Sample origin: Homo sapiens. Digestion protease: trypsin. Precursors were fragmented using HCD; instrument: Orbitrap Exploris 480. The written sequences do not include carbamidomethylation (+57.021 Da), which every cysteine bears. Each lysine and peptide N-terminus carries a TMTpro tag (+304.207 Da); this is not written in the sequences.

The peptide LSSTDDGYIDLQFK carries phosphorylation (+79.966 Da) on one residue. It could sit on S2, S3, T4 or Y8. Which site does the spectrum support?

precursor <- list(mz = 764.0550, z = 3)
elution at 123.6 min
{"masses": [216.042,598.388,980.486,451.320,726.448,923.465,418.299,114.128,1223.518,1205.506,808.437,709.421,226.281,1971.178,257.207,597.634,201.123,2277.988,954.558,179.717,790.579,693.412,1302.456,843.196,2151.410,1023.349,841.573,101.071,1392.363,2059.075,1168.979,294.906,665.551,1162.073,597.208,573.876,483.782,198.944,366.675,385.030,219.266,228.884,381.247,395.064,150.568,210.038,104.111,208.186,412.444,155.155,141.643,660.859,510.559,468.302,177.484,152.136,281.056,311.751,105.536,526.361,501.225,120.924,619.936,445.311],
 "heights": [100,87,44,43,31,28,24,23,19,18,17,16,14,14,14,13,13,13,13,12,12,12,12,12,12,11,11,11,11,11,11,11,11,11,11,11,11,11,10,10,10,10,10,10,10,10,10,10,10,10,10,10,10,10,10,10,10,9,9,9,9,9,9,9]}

The residue carrying it is Y8: LSSTDDGY[Phospho]IDLQFK. The assignment to Y8 agrees with b5 at 808.437, b6 at 923.465 and b7 at 980.486, while the assignment to T4 does not. b5 at 808.437, b6 at 923.465 and b7 at 980.486 will fit Y8 but will not fit S3. Putting the modification on Y8 matches b5 at 808.437, b6 at 923.465 and b7 at 980.486; putting it on S2 does not.

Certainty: near certain, 99%
Interpreted peaks:
451.320	y1
598.388	y2
726.448	y3
954.558	y5
418.299	b1
693.412	b4
808.437	b5
923.465	b6
980.486	b7
1223.518	b8
709.421	y3-NH3
1205.506	b8-H2O
101.071	immonium Q
216.042	immonium Y(ph)